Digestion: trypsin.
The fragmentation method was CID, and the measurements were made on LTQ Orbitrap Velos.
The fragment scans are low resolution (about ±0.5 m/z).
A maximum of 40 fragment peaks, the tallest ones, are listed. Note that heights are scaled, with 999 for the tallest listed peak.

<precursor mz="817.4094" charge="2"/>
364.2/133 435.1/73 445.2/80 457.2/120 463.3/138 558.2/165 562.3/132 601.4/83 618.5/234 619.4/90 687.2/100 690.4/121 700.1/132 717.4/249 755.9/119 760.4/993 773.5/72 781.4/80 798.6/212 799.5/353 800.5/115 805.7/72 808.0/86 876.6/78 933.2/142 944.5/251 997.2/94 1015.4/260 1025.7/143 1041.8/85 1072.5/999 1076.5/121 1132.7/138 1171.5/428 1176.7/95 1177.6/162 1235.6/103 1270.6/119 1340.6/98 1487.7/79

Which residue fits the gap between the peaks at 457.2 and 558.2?
The separation is 101.0, consistent with threonine (T) at residue mass 101.0.

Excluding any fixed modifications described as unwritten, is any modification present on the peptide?
Modifications to report: none.

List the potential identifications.
SLYVVGAEQETYFK (prob. 0.99)

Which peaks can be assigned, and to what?
y9 1072.5
y10 1171.5
y8 1015.4
y7 944.5
y12²⁺ 717.4
y4 558.2
b11 1177.6
b4 463.3
b3 364.2
b5 562.3
b10 1076.5
b7 690.4
y3 457.2
y11 1270.6
y5 687.2
b12 1340.6
b6-H2O 601.4
b4-H2O 445.2
b13 1487.7
a4 435.1

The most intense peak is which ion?
m/z 1072.5 is labelled y9, which refers to the last 9 residues (GAEQETYFK), charge 1+.

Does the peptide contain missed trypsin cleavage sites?
No missed cleavages.

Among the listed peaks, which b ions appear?
b3, b4, b5, b7, b10, b11, b12 and b13.

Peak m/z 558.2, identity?
m/z 558.2 corresponds to y4, i.e. the last 4 residues (TYFK), charge 1+.